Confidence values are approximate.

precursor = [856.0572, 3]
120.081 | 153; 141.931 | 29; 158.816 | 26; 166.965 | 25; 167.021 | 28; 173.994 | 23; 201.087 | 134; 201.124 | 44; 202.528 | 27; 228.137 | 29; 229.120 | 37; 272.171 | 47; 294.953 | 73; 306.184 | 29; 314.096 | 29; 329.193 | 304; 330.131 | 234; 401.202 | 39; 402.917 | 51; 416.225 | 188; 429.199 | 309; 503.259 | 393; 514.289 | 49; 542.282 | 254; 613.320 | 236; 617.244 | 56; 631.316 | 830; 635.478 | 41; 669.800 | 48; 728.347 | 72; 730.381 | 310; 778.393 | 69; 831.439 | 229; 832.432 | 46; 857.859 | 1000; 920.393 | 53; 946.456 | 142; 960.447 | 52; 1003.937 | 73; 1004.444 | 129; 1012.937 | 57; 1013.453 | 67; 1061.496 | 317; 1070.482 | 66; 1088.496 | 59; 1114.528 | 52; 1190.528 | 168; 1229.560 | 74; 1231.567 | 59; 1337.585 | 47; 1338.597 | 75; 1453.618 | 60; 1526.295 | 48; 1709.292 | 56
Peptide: AEEVLADGDTLDFEDDTVQSSGPR (prob. 99%)
Modified residues: none | Molecular formula: C106H164N28O46 | Matched intensity: 68% | Bonds covered: 18 of 23 | Protein match: Leucine-rich repeat flightless-interacting protein 1 (LRRFIP1, Q32MZ4) | Position in protein: 667-690
Interpreted peaks:
120.081 → imm F
201.087 → b2
201.124 → internal TV
229.120 → internal EV
272.171 → y2
329.193 → y3
330.131 → b3
401.202 → a4
416.225 → y4
429.199 → b4
503.259 → y5
514.289 → a5
542.282 → b5
613.320 → b6
631.316 → y6
728.347 → b7
730.381 → y7
831.439 → y8
946.456 → y9
1003.937 → y19-H2O++
1004.444 → y19-H2O++ isotope
1012.937 → y19++
1061.496 → y10
1114.528 → b11
1190.528 → y11
1229.560 → b12

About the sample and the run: The biological source of the sample is Homo sapiens. Ions fragmented via HCD.